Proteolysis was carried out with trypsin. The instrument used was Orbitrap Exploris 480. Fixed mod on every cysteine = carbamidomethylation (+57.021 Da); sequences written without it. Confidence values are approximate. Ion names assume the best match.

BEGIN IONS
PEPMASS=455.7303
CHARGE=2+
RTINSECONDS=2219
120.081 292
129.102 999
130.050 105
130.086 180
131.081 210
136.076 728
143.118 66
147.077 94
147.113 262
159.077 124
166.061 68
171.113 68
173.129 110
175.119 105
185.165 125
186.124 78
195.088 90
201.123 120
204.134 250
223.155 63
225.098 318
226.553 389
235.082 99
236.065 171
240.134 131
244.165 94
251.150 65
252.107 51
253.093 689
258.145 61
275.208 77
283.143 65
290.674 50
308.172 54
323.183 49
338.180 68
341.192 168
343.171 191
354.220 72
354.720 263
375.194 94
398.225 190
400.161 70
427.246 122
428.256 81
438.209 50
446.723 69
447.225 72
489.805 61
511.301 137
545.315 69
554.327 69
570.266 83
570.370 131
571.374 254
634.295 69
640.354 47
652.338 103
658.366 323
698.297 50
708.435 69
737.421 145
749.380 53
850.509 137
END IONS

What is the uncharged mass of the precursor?
Evaluating 2 × (m/z − 1.00728) gives 909.446 Da.

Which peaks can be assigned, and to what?
y1 147.113, y2 204.134, y3 341.192, y5 511.301, y6 658.366, b2 253.093, b3 400.161, b5 570.266, y1-H2O 129.102, y1-NH3 130.086, y2-H2O 186.124, y3-H2O 323.183, b2-H2O 235.082, a2 225.098, parent-H2O^2 446.723, GLH internal 308.172, imm F 120.081, parent-H2O^2 isotope 447.225

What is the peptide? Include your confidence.
DHFGLHGK
Confidence in the match: 98%